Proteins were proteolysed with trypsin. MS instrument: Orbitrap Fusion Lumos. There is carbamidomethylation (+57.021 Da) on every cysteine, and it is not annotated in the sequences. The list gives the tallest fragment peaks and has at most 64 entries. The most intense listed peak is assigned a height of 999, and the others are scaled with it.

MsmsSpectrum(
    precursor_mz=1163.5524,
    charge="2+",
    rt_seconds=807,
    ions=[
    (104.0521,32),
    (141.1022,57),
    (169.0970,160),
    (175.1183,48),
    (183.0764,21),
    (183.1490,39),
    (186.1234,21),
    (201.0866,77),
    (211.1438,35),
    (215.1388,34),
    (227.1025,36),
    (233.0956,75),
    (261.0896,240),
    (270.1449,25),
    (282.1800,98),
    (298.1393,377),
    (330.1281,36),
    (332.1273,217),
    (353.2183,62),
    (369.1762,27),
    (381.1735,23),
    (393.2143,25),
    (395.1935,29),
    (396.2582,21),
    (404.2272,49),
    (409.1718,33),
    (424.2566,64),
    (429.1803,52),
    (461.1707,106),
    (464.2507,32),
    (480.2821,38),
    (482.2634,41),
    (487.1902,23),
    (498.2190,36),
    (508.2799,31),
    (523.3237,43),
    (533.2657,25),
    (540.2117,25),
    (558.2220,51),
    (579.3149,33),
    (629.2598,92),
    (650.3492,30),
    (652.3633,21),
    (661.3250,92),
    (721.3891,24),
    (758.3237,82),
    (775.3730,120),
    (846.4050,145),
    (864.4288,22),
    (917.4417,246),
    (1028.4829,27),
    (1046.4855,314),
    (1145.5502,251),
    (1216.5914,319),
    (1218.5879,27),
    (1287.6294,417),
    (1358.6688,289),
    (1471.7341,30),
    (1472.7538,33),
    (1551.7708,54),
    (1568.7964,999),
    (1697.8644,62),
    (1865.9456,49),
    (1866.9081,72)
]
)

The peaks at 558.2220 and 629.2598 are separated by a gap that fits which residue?
Taking the difference yields 71.0378, in agreement with alanine (A), residue mass 71.0371.

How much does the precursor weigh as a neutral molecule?
2325.090 Da, i.e. (m/z − 1.00728) × 2.

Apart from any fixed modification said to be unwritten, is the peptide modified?
No, there is none to report.

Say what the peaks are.
175.1183 = y1 +R; 404.2272 = y3 +QT; 533.2657 = y4 +E; 661.3250 = y6 +GA; 775.3730 = y7 +N; 846.4050 = y8 +A; 917.4417 = y9 +A; 1046.4855 = y10 +E; 1145.5502 = y11 +V; 1216.5914 = y12 +A; 1287.6294 = y13 +A; 1358.6688 = y14 +A; 1471.7341 = y15 +L; 1568.7964 = y16 +P; 1697.8644 = y17 +E; 1865.9456 = y19 +PA; 261.0896 = b2 +ME; 332.1273 = b3 +A; 461.1707 = b4 +E; 558.2220 = b5 +P; 629.2598 = b6 +A; 1028.4829 = y10-18; 1551.7708 = y16-17; 540.2117 = b5-18; 233.0956 = a2; 141.1022 = PA-28 internal; 169.0970 = PA internal; 183.0764 = EA-18 internal; 183.1490 = PL-28 internal; 201.0866 = EA internal; 211.1438 = PL internal; 227.1025 = EP internal; 282.1800 = PLA internal; 298.1393 = AEP internal; 330.1281 = EAE internal; 353.2183 = PLAA internal; 369.1762 = AEPA internal; 395.1935 = PAEP internal; 424.2566 = PLAAA internal; 508.2799 = PAEPL internal; 523.3237 = PLAAAV internal; 579.3149 = PAEPLA internal; 104.0521 = immonium M

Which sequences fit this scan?
MEAEPAEPLAAAVEAANGAEQTR 0.99

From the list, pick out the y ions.
y1, y3, y4, y6, y7, y8, y9, y10, y11, y12, y13, y14, y15, y16, y17 and y19.

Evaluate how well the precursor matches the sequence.
Using the theoretical m/z of 1163.5526, one obtains an error of -0.2 ppm.

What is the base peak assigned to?
The ion y16 accounts for m/z 1568.7964: the last 16 residues (PLAAAVEAANGAEQTR), charge 1+.

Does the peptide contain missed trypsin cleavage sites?
There are none.